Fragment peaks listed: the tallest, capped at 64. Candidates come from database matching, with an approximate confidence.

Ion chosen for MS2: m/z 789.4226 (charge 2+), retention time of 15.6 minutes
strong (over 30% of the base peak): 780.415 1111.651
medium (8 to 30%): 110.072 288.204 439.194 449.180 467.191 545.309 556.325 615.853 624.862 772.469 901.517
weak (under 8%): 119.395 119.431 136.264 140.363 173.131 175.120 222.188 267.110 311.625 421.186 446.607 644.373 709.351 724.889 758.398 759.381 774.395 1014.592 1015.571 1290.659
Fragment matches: 175.120 (y1) | 288.204 (y2) | 545.309 (y5) | 644.373 (y6) | 772.469 (y7) | 901.517 (y8) | 1014.592 (y9) | 1111.651 (y10) | 556.325 (y10 2+) | 624.862 (y11 2+) | 724.889 (y13 2+) | 467.191 (b4) | 615.853 (y11-H2O 2+) | 449.180 (b4-H2O) | 439.194 (a4) | 780.415 (prec-H2O 2+) | 267.110 (internal EH) | 110.072 (imm H)
Rank 1: EAEHPIEKVGAELR
ID confidence: confident, 99%
Modified residues: none
Elemental formula: C68H112N20O23
Mass error: +6.2 ppm
Matched intensity: 87%
Backbone bonds with an ion: 10 of 13
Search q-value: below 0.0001
From protein: Ketol-acid reductoisomerase (NADP(+)) (ilvC, A0A1M6E5V0)
Order not fixed by the main ion series: A2-E3, G10-E12

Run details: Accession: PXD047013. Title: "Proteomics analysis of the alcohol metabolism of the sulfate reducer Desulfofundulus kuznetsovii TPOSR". Organism(s): Desulfofundulus sp. TPOSR. The sample: strain: TPOSR (DSM 110707); genome: GCF_011393055.1; material: cells; treatment: lactate (20 mM) as electron donor; time: mid-exponential phase. Digested with trypsin. Recorded with HCD fragmentation (instrument: Orbitrap Exploris 480).